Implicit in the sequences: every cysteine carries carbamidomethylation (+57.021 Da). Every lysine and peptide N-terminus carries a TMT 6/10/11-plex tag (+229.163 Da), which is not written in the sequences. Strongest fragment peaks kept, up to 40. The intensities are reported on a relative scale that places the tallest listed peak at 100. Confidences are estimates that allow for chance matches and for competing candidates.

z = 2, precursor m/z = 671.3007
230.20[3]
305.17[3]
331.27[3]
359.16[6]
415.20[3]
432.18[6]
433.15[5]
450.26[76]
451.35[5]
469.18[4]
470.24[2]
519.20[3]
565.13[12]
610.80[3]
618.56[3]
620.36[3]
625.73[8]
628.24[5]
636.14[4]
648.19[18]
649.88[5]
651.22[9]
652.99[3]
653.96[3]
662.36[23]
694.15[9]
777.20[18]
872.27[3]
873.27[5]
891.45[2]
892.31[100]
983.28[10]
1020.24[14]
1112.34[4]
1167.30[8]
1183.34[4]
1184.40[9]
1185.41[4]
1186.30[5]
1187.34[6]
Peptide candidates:
1. ECEEDQFR (secure, 99%)
Elemental formula: C52[13C]4H85N14[15N]O21S
Precursor error: -0.1 ppm
Intensity explained: 75%
Backbone bonds with an ion: 7 of 7
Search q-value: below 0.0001
From protein: Low-density lipoprotein receptor-related protein 8 (Lrp8, Q924X6)
Location: 40-47
Order taken from the database: none
Annotated peaks: {"450.26": "y3", "565.13": "y4", "694.15": "y5", "983.28": "y7", "359.16": "b1", "519.20": "b2", "648.19": "b3", "777.20": "b4", "892.31": "b5", "1020.24": "b6", "1167.30": "b7", "305.17": "y2-NH3", "432.18": "y3-H2O", "331.27": "a1", "620.36": "a3", "662.36": "precursor-H2O^2", "451.35": "y3 isotope"}

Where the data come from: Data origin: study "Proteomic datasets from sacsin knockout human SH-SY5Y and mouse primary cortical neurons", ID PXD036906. Sampled organism(s): Mus musculus. Peptides were generated by digestion with trypsin. The fragmentation method was CID. Fragment m/z values are accurate only to about 0.5.